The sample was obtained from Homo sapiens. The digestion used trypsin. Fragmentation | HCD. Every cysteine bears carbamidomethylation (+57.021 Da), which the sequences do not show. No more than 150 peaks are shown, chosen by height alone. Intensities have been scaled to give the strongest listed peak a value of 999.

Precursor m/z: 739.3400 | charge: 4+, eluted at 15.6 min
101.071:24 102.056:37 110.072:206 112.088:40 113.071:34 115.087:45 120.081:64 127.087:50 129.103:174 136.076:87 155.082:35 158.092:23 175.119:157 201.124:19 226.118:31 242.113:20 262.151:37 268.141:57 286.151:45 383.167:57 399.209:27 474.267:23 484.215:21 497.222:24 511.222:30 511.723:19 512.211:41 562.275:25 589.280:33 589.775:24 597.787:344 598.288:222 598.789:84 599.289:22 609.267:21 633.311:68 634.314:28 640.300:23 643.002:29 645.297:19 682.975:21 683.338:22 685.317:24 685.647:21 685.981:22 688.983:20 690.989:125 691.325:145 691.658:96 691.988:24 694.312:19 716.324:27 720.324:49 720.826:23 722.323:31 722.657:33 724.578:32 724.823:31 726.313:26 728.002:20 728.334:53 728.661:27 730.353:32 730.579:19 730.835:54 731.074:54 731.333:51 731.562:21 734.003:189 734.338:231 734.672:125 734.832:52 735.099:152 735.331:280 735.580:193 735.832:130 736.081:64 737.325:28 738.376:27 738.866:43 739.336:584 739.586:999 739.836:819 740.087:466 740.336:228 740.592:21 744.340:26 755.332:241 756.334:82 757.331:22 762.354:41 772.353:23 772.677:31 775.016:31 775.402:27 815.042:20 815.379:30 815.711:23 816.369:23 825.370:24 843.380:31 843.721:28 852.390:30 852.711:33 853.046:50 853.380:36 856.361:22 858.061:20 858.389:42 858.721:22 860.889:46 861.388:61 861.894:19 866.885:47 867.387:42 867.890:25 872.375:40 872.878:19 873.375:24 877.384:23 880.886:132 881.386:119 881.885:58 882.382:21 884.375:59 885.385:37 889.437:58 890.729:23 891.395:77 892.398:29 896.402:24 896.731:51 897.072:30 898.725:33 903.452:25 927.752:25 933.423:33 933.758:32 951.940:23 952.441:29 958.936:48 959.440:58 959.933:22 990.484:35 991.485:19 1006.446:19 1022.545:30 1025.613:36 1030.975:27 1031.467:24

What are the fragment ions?
mz,ion
175.12,y1 +R
262.15,y2 +S
399.21,y3 +H
562.28,y4 +Y
633.31,y5 +A
762.35,y6 +E
891.40,y7 +E
597.79,y9^2+ +FR
825.37,y12^2+ +YYE
860.89,y13^2+ +A
645.30,y15^3+ +GR
690.99,y16^3+ +H
734.00,y17^3+ +E
772.35,y18^3+ +D
815.04,y19^3+ +K
858.06,y20^3+ +E
896.40,y21^3+ +D
268.14,b2 +[Gln->pyro-Glu]-QR
383.17,b3 +D
512.21,b4 +E
640.30,b5 +K
755.33,b6 +D
884.38,b7 +E
511.22,b8^2+ +H
816.37,b13^2+
880.89,b14^2+ +E
852.71,b20^3+
158.09,y1-NH3
744.34,y6-H2O
735.33,y11-NH3^2+
958.94,y15-NH3^2+
737.33,b6-H2O
609.27,b10-NH3^2+
726.31,b12-NH3^2+
872.38,b14-NH3^2+
484.22,a4
739.34,p^4+
286.15,RE internal
101.07,imm(Q)
102.06,imm(E)
110.07,imm(H)
112.09,imm(R-NH3)
120.08,imm(F)
136.08,imm(Y)
511.72,b8^2+ 13C
598.29,y9^2+ 13C
598.79,y9^2+ 13C2
599.29,y9^2+ 13C3
634.31,y5 13C
691.33,y16^3+ 13C
691.66,y16^3+ 13C2
691.99,y16^3+ 13C3
734.34,y17^3+ 13C
734.67,y17^3+ 13C2
735.83,y11-NH3^2+ 13C
739.59,p^4+ 13C
739.84,p^4+ 13C2
740.09,p^4+ 13C3
756.33,b6 13C
757.33,b6 13C2
815.38,y19^3+ 13C
815.71,y19^3+ 13C2
853.05,b20^3+ 13C
853.38,b20^3+ 13C2
858.39,y20^3+ 13C
858.72,y20^3+ 13C2
861.39,y13^2+ 13C
861.89,y13^2+ 13C2
872.88,b14-NH3^2+ 13C
873.38,b14-NH3^2+ 13C2
881.39,b14^2+ 13C
881.89,b14^2+ 13C2
882.38,b14^2+ 13C3
885.39,b7 13C
892.40,y7 13C
896.73,y21^3+ 13C
897.07,y21^3+ 13C2
959.44,y15-NH3^2+ 13C
959.93,y15-NH3^2+ 13C2

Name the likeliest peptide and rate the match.
- [Gln->pyro-Glu]-QRDEKDEHGRAYYEFREEAYHSR, probability 0.90